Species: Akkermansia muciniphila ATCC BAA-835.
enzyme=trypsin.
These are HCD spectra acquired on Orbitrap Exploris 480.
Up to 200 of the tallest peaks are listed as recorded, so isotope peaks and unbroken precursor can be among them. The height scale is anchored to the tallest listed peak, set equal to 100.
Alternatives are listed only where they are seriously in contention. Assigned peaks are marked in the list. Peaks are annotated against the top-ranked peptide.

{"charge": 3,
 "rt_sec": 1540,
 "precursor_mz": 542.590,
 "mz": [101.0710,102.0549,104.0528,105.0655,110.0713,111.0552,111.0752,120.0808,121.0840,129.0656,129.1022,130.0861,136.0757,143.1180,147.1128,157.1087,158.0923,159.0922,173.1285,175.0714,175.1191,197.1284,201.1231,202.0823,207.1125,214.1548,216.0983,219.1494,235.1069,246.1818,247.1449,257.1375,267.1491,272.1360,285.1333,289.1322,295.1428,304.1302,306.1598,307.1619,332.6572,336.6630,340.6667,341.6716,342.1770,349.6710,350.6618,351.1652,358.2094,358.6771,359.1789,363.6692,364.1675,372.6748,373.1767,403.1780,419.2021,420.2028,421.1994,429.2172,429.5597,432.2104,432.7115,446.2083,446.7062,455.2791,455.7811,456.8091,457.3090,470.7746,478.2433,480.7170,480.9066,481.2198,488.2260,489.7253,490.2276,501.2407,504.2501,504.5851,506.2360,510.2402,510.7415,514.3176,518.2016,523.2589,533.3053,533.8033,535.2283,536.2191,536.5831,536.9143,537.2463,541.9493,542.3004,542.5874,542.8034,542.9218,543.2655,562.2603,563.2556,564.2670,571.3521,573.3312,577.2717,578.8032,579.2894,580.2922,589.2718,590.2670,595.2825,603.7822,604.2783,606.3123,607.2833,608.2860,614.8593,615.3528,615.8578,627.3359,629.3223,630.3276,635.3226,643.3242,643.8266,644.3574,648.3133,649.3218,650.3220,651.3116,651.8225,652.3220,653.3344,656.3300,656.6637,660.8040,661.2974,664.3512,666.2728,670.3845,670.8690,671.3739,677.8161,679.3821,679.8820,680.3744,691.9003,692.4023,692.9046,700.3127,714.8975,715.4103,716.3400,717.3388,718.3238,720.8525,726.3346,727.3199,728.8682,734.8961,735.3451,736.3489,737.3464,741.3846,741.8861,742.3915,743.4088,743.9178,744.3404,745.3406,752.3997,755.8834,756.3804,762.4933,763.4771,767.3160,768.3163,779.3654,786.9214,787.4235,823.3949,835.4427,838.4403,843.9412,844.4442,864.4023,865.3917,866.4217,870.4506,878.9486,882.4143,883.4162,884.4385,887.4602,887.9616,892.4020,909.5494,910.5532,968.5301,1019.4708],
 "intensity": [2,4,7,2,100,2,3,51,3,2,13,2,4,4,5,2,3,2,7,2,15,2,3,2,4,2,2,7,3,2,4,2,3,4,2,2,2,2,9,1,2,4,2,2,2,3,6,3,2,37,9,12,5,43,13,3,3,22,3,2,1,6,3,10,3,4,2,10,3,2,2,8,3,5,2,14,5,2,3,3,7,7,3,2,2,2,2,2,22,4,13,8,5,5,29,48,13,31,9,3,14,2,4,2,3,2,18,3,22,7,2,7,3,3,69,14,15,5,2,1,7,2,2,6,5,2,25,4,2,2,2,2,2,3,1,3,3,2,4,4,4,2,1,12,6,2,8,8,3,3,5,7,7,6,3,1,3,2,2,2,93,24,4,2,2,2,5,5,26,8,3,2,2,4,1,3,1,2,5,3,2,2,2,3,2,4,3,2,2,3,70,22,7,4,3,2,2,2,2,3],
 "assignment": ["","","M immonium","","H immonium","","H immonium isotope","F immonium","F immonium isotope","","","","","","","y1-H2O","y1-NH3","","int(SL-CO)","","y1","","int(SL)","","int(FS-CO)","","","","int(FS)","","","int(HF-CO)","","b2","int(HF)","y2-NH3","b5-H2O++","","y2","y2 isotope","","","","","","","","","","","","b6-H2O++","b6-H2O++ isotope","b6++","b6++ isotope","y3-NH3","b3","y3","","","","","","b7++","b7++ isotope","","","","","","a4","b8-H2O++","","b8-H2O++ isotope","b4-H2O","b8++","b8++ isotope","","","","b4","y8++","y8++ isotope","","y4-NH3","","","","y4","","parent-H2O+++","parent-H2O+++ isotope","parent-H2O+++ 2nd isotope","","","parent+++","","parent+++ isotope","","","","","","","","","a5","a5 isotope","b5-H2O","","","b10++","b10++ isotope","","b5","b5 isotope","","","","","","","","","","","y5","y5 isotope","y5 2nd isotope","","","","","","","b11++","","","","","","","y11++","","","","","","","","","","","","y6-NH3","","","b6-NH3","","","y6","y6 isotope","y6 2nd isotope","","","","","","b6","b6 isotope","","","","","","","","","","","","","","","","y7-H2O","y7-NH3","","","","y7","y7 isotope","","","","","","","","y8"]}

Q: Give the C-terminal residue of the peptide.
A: R (arginine).

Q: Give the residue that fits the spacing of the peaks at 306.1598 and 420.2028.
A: The difference is 114.0430, which corresponds to asparagine (N), residue mass 114.0429.

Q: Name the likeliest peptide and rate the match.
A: RDFSTHFSLDNMR
Match probability: 99%